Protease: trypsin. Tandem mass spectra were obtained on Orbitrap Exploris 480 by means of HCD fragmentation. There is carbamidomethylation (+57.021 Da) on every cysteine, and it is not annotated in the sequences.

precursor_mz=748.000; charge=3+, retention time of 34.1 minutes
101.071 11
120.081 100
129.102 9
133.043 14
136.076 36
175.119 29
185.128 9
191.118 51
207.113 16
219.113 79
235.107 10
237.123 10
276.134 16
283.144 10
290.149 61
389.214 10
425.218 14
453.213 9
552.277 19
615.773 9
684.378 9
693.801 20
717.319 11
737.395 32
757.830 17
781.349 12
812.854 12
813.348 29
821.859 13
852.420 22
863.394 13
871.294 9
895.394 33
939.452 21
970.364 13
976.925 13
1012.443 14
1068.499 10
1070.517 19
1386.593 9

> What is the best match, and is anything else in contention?
FAAYFQQGNM(ox)ESN(deam)GKYVDR
Confidence: near certain, 99%
Lower-ranked matches: n/a

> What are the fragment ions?
101.071 (immonium Q), 120.081 (immonium F), 136.076 (immonium Y), 175.119 (y1), 191.118 (a2), 207.113 (internal AY-CO), 219.113 (b2), 235.107 (internal AY), 276.134 (internal FQ), 290.149 (b3), 389.214 (y3), 425.218 (a4), 453.213 (b4), 552.277 (y4), 693.801 (y12²⁺), 737.395 (y6), 757.830 (y13²⁺), 812.854 (y14-H2O²⁺), 813.348 (y14-NH3²⁺), 821.859 (y14²⁺), 852.420 (y7), 863.394 (y15-CH4SO²⁺), 895.394 (y15²⁺), 939.452 (y8), 976.925 (b17²⁺), 1012.443 (y17²⁺), 1068.499 (y9), 1386.593 (y12)

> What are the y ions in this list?
y1, y3, y4, y6, y7, y8, y9, y12, y13, y14, y15 and y17.